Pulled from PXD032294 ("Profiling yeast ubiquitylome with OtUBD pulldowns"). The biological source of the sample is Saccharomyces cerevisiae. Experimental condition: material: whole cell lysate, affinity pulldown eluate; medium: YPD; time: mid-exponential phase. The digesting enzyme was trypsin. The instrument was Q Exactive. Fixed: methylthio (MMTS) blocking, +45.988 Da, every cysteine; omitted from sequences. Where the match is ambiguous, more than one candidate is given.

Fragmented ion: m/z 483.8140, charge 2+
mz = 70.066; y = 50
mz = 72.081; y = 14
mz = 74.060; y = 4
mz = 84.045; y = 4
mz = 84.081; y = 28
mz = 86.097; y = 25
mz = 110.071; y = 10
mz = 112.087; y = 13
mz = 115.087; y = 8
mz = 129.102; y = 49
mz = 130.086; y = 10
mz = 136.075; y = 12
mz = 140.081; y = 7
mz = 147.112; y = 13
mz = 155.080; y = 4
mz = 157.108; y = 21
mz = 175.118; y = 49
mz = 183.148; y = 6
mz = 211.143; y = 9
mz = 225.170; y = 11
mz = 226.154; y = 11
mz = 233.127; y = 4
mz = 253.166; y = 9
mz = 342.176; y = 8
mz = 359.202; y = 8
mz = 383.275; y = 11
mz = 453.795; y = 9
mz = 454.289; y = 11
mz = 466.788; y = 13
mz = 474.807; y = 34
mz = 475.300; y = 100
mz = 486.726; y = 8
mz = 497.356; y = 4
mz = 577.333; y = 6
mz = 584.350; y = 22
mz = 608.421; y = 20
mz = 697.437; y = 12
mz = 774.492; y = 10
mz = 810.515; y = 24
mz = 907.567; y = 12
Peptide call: RILPKPSR
Estimated confidence: 0.99
Mods: none | Calculated mass: 965.6134 Da | Precursor mass error: +0.0 ppm | Matched intensity: 69% | Bonds covered: 5 of 7 | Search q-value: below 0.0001 | Precursor neutral mass: 965.613 Da | Residues the ladder does not order: P4-K5, P6-S7
Marked peaks: y1 +R at 175.118, y3 +PS at 359.202, y5 +PK at 584.350, y6 +L at 697.437, y7 +I at 810.515, b3 +RIL at 383.275, b5 +PK at 608.421, y1-H2O at 157.108, y3-NH3 at 342.176, b2-NH3 at 253.166, b7-H2O at 774.492, parent-H2O 2+ at 474.807, parent-NH3 2+ at 475.300, internal-LP-CO at 183.148, internal-LP at 211.143, internal-PK at 226.154, imm(P) at 70.066, imm(K-NH3) at 84.081, imm(L/I) at 86.097, imm(R-NH3) at 112.087